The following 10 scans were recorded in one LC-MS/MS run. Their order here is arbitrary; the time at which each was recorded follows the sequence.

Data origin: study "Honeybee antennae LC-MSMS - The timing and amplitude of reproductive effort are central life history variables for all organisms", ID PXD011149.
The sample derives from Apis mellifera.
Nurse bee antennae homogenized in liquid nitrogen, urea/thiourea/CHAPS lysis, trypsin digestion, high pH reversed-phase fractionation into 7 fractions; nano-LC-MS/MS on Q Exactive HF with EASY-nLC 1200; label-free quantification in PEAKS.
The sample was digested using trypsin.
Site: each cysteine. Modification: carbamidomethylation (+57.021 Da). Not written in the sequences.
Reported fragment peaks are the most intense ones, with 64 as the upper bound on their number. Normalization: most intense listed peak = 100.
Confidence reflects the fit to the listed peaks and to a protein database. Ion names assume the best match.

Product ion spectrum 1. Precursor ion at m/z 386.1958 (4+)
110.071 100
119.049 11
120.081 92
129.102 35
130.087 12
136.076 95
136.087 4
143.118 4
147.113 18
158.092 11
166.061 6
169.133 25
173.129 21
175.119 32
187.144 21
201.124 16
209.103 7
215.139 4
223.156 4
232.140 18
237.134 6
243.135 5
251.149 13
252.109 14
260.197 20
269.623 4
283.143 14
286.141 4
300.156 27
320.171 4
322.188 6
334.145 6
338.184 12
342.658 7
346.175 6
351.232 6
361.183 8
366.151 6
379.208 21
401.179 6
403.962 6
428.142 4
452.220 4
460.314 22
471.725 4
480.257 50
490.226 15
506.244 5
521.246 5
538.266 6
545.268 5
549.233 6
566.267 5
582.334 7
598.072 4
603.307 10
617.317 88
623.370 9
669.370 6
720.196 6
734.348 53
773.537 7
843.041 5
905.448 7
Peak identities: 175.119 -> y1, 232.140 -> y2, 379.208 -> y3, 480.257 -> y4, 617.317 -> y5, 201.124 -> b2, 338.184 -> b3, 452.220 -> b4, 566.267 -> b5, 158.092 -> y1-NH3, 300.156 -> y5-H2O++, 320.171 -> b3-H2O, 173.129 -> a2, 223.156 -> int(IH-CO), 237.134 -> int(VH), 251.149 -> int(IH), 252.109 -> int(HN), 366.151 -> int(HNN), 110.071 -> imm(H), 120.081 -> imm(F), 136.076 -> imm(Y)
Proposed peptide: SIHNNYPVHTFGR [high, 99%]
Recorded at 35.1 min

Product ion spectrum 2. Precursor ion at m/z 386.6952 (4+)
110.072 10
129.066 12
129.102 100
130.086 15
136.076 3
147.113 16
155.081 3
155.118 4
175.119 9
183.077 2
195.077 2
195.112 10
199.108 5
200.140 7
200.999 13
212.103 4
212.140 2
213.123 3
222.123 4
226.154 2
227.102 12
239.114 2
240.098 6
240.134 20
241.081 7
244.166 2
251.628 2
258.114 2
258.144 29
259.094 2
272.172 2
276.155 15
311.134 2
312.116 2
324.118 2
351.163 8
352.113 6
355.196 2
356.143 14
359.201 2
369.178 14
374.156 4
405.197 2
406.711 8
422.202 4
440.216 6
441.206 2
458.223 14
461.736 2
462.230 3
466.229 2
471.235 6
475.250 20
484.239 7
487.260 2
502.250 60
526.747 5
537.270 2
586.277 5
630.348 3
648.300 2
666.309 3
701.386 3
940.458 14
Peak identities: 147.113 -> y1, 276.155 -> y2, 405.197 -> y3, 502.250 -> y4, 251.628 -> y4++, 630.348 -> y5, 701.386 -> y6, 258.144 -> b2, 458.223 -> b4, 586.277 -> b5, 129.102 -> y1-H2O, 130.086 -> y1-NH3, 484.239 -> y4-H2O, 406.711 -> y7-H2O++, 471.235 -> y8-NH3++, 240.134 -> b2-H2O, 369.178 -> b3-H2O, 440.216 -> b4-H2O, 199.108 -> int(PE-CO), 200.140 -> int(AK), 226.154 -> int(KP), 227.102 -> int(PE), 241.081 -> int(EE-H2O), 259.094 -> int(EE), 355.196 -> int(KPE), 356.143 -> int(PEE)
Proposed peptide: KEEAQQEAKPEEK [high, 99%]
Recorded at 7.6 min

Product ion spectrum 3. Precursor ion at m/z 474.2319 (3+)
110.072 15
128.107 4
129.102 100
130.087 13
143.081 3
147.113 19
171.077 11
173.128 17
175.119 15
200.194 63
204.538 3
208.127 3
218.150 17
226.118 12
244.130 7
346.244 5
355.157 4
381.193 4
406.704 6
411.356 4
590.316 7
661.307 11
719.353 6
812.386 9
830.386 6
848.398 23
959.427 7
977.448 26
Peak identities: 147.113 -> y1, 218.150 -> y2, 346.244 -> y3, 590.316 -> y5, 719.353 -> y6, 848.398 -> y7, 977.448 -> y8, 661.307 -> y11++, 129.102 -> y1-H2O, 130.087 -> y1-NH3, 830.386 -> y7-H2O, 959.427 -> y8-H2O, 173.128 -> a2
Proposed peptide: VTDKEEEEDKAK [high, 99%]
Recorded at 7.7 min

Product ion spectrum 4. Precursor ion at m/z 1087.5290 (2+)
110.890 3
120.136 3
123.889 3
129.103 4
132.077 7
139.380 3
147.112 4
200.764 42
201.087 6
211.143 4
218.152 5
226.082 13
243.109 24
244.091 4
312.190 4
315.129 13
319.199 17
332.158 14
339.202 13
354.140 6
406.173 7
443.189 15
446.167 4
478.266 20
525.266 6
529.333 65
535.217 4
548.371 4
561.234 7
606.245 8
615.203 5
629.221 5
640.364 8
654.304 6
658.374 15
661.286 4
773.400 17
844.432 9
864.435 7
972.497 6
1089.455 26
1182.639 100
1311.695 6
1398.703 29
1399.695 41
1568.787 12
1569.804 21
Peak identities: 147.112 -> y1, 218.152 -> y2, 319.199 -> y3, 529.333 -> y5, 658.374 -> y6, 773.400 -> y7, 844.432 -> y8, 972.497 -> y9, 1182.639 -> y11, 1311.695 -> y12, 1398.703 -> y13, 1568.787 -> y15, 201.087 -> b2, 315.129 -> b3, 443.189 -> b4, 606.245 -> b5, 129.103 -> y1-H2O, 640.364 -> y6-H2O, 211.143 -> int(PL), 226.082 -> int(EN-H2O), 243.109 -> int(NQ), 244.091 -> int(EN), 312.190 -> int(PIT), 339.202 -> int(PLQ), 406.173 -> int(NQY), 525.266 -> int(PLQAD), 535.217 -> int(ENQY), 654.304 -> int(PLQADE), 1399.695 -> y13 isotope
Proposed peptide: AENQYGISEPLQADEPITAK [fairly high, 90%]
Recorded at 46.4 min

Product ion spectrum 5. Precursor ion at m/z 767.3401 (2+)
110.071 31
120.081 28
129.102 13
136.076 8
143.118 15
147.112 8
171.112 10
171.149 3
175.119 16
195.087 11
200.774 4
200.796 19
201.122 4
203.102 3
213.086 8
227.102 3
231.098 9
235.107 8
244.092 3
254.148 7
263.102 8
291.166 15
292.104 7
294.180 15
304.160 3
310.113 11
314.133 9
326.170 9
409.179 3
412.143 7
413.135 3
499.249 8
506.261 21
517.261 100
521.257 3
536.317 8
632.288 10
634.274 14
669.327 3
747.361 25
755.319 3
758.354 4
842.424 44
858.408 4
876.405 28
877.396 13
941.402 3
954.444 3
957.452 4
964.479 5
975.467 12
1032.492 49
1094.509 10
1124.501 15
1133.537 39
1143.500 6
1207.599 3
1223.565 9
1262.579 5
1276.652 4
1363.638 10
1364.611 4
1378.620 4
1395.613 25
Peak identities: 147.112 -> y1, 291.166 -> y3, 517.261 -> y5, 632.288 -> y6, 842.424 -> y8, 957.452 -> y9, 263.102 -> b2, 129.102 -> y1-H2O, 499.249 -> y5-H2O, 235.107 -> a2, 314.133 -> int(PES), 326.170 -> int(DPL), 120.081 -> imm(F)
Proposed peptide: FDQGEDPLDPESGK [high, 99%]
Likely interfering peptide: AVTETGVELSNEER, 2+, precursor 767.37. Ions: 171.112 -> b2, 175.119 -> y1, 304.160 -> y2, 634.274 -> y5, 747.361 -> y6, 876.405 -> y7, 975.467 -> y8, 1032.492 -> y9, 1133.537 -> y10, 1262.579 -> y11, 1363.638 -> y12
Recorded at 28.8 min

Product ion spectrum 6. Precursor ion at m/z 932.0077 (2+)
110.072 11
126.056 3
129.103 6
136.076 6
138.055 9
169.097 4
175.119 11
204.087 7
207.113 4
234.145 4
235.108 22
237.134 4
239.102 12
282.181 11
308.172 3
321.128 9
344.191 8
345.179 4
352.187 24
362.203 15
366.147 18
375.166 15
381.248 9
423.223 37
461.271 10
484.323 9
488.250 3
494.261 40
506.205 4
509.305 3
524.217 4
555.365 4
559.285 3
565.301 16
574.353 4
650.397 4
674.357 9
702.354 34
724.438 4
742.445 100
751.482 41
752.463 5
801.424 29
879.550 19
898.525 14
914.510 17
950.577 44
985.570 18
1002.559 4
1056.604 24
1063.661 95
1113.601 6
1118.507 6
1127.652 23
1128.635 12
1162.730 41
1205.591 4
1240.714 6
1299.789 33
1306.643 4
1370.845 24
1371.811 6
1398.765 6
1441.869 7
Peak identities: 234.145 -> y2, 362.203 -> y3, 461.271 -> y4, 574.353 -> y5, 742.445 -> y7, 985.570 -> y10, 1056.604 -> y11, 1240.714 -> y13, 235.108 -> b2, 366.147 -> b3, 129.103 -> y1-H2O, 344.191 -> y3-H2O, 345.179 -> y3-NH3, 724.438 -> y7-H2O, 207.113 -> a2, 282.181 -> int(PAL), 381.248 -> int(VPAL), 509.305 -> int(PALVQ), 136.076 -> imm(Y)
Proposed peptide: YAMVSAIAASGVPALVQSK [high, 99%]
Recorded at 73.0 min

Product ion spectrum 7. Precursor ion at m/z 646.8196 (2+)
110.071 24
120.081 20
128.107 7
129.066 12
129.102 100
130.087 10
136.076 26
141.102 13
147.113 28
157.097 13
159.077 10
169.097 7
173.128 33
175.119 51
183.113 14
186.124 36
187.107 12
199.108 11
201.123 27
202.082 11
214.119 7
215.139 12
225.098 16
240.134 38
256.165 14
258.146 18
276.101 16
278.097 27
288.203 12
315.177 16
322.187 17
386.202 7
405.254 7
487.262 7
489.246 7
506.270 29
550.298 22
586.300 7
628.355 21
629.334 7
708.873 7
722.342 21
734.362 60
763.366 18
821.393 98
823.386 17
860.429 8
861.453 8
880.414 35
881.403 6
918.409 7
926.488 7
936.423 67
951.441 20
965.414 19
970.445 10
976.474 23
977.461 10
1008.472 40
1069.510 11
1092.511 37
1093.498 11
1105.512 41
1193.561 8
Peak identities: 175.119 -> y1, 506.270 -> y4, 734.362 -> y6, 821.393 -> y7, 936.423 -> y8, 1092.511 -> y10, 1193.561 -> y11, 201.123 -> b2, 258.146 -> b3, 489.246 -> y4-NH3, 918.409 -> y8-H2O, 183.113 -> b2-H2O, 240.134 -> b3-H2O, 173.128 -> a2, 136.076 -> imm(Y)
Proposed peptide: VTGVDSPMPYAR [high, 99%]
Recorded at 24.1 min

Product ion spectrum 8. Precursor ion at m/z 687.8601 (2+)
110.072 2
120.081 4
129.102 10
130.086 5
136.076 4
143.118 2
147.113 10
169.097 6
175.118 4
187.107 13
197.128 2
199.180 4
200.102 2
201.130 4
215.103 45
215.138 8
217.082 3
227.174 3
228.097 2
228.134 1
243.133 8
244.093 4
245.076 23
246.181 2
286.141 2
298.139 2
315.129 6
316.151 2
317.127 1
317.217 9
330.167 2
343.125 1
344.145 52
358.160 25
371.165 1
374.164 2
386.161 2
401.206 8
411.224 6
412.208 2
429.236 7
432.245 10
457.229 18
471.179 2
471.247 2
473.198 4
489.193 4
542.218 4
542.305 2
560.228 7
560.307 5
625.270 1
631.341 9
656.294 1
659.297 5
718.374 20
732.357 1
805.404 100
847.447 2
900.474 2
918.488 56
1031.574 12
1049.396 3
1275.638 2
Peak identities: 147.113 -> y1, 246.181 -> y2, 317.217 -> y3, 432.245 -> y4, 560.307 -> y5, 631.341 -> y6, 718.374 -> y7, 805.404 -> y8, 918.488 -> y9, 1031.574 -> y10, 1275.638 -> y12, 215.103 -> b2, 344.145 -> b3, 457.229 -> b4, 129.102 -> y1-H2O, 130.086 -> y1-NH3, 900.474 -> y9-H2O, 187.107 -> a2, 316.151 -> a3, 429.236 -> a4, 199.180 -> int(LI-CO), 200.102 -> int(AQ), 215.138 -> int(EL-CO), 217.082 -> int(DE-CO), 227.174 -> int(LI), 243.133 -> int(EL), 244.093 -> int(QD), 245.076 -> int(DE), 286.141 -> int(DAV), 315.129 -> int(AQD), 358.160 -> int(DEL), 374.164 -> int(SSAQ), 471.247 -> int(DELI)
Proposed peptide: VDELISSAQDAVK [high, 99%]
Recorded at 34.5 min

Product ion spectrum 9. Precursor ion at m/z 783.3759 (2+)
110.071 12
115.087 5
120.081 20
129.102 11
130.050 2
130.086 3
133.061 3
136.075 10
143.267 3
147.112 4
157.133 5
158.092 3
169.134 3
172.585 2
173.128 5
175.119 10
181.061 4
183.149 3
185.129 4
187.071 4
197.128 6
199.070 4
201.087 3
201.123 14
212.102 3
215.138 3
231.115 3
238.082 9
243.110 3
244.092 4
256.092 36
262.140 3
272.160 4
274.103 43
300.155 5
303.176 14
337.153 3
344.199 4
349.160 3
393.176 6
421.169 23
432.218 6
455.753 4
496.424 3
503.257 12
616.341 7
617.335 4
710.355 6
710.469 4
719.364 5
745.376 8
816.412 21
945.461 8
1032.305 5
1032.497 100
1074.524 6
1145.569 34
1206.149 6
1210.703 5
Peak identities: 175.119 -> y1, 303.176 -> y2, 432.218 -> y3, 503.257 -> y4, 616.341 -> y5, 745.376 -> y6, 816.412 -> y7, 945.461 -> y8, 1032.497 -> y9, 1145.569 -> y10, 130.050 -> b1, 274.103 -> b3, 421.169 -> b4, 158.092 -> y1-NH3, 199.070 -> b2-H2O, 256.092 -> b3-H2O, 393.176 -> a4, 157.133 -> int(IA-CO), 173.128 -> int(IS-CO), 185.129 -> int(IA), 201.087 -> int(EA), 201.123 -> int(IS), 120.081 -> imm(F)
Proposed peptide: (ac)-SSGFISEAEIAEQR [high, 99%]
Recorded at 65.2 min

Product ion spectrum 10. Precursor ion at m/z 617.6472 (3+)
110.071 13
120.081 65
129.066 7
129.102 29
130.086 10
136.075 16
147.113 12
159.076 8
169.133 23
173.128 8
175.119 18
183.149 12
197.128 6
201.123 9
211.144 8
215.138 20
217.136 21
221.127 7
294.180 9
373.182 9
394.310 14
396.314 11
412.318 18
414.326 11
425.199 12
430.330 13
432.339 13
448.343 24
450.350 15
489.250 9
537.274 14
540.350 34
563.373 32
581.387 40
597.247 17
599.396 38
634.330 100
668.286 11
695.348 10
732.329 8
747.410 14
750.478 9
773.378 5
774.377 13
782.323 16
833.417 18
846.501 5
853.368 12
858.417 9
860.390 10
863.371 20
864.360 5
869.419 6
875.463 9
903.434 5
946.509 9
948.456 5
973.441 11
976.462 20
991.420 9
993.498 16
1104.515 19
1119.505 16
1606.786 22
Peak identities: 175.119 -> y1, 537.274 -> y4, 634.330 -> y5, 747.410 -> y6, 875.463 -> y7, 1606.786 -> y13, 869.419 -> y14++, 732.329 -> b6, 863.371 -> b7, 976.462 -> b8, 1104.515 -> b9, 373.182 -> y3-NH3, 217.136 -> a2, 948.456 -> a8, 120.081 -> imm(F)
Proposed peptide: IMTDRDMIQLPFQSR [high, 99%]
Likely interfering peptide: KQGLLPLTFANAGDYDK, 3+, precursor 617.66. Ions: 147.113 -> y1, 425.199 -> y3, 540.350 -> b5, 597.247 -> y5, 668.286 -> y6, 750.478 -> b7, 782.323 -> y7, 853.368 -> y8
Recorded at 63.3 min